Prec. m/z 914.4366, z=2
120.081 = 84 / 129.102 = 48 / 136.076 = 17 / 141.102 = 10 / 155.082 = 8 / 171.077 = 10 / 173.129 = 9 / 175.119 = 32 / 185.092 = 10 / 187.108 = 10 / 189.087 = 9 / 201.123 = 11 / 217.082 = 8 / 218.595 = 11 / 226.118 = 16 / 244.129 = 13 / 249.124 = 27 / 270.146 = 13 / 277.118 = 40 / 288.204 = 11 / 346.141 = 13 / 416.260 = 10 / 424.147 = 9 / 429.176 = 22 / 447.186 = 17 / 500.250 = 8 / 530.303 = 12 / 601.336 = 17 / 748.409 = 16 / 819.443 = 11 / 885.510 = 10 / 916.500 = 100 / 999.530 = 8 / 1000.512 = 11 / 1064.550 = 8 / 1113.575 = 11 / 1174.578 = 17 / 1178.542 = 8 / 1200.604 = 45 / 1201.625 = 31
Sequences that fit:
1. FESTVSNM[+15.9949]PAFANQLR | very strong, 99%
Mods: oxidation on M8 | Formula: C79H122N22O26S | Calculated monoisotopic mass: 1826.8621 Da | Precursor error: -1.9 ppm | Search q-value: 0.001 | Cleavage: one end was not made by the enzyme | Order not fixed by the main ion series: F1-E2, S3-M8
Matched peaks: 120.081 [imm(F)], 171.077 [int. ST-H2O], 173.129 [int. TV-CO], 175.119 [y1], 187.108 [int. VS], 189.087 [int. ST], 201.123 [int. TV], 217.082 [int. ES], 249.124 [a2], 277.118 [b2], 288.204 [y2], 346.141 [b3-H2O], 416.260 [y3], 447.186 [b4-H2O], 530.303 [y4], 601.336 [y5], 748.409 [y6], 819.443 [y7], 916.500 [y8], 999.530 [y9-CH4SO], 1113.575 [y10-CH4SO], 1200.604 [y11-CH4SO]

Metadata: Sample details: material: conidial surface peptides (trypsin shaving); medium: potato dextrose agar. Proteins were cut into peptides with trypsin. Measurements were performed with Q Exactive HF as the instrument.